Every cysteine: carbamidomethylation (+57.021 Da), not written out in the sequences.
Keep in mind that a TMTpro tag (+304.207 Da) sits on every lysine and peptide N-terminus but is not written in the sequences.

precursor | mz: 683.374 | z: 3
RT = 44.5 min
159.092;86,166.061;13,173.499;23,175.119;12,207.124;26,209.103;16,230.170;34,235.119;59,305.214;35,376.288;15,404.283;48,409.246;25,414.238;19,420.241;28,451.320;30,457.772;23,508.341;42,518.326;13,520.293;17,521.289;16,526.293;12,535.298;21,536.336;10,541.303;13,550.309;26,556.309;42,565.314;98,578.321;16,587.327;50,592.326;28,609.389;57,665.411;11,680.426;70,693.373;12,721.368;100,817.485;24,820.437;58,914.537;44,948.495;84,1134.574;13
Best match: DTAEVQWPHATGK
Assignment confidence: secure
Mods: only the fixed ones
Chemical formula: C79[13C]14H144N20[15N]4O27
Theoretical neutral mass: 2047.0984 Da
Matched intensity: 64%
Cleavages seen: 12 of 12
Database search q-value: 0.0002
Neutral mass: 2047.100 Da
Order not fixed by the main ion series: none
Interpreted peaks:
159.092;86 [Imm-W],166.061;13 [?],173.499;23 [?],175.119;12 [?],207.124;26 [internal PH-CO],209.103;16 [internal HA],230.170;34 [?],235.119;59 [internal PH],305.214;35 [tag ion],376.288;15 [?],404.283;48 [?],409.246;25 [y5^2+],414.238;19 [?],420.241;28 [b1],451.320;30 [y1],457.772;23 [y6^2+],508.341;42 [y2],518.326;13 [?],520.293;17 [?],521.289;16 [b2],526.293;12 [?],535.298;21 [?],536.336;10 [?],541.303;13 [?],550.309;26 [?],556.309;42 [?],565.314;98 [?],578.321;16 [?],587.327;50 [?],592.326;28 [b3],609.389;57 [y3],665.411;11 [?],680.426;70 [y4],693.373;12 [a4],721.368;100 [b4],817.485;24 [y5],820.437;58 [b5],914.537;44 [y6],948.495;84 [b6],1134.574;13 [b7]

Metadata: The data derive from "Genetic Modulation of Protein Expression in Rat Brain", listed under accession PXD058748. Sample organism: Rattus norvegicus. The sample: material: whole brain. Digestion protease: trypsin. Fragmentation was carried out by HCD, with Orbitrap Fusion as the instrument.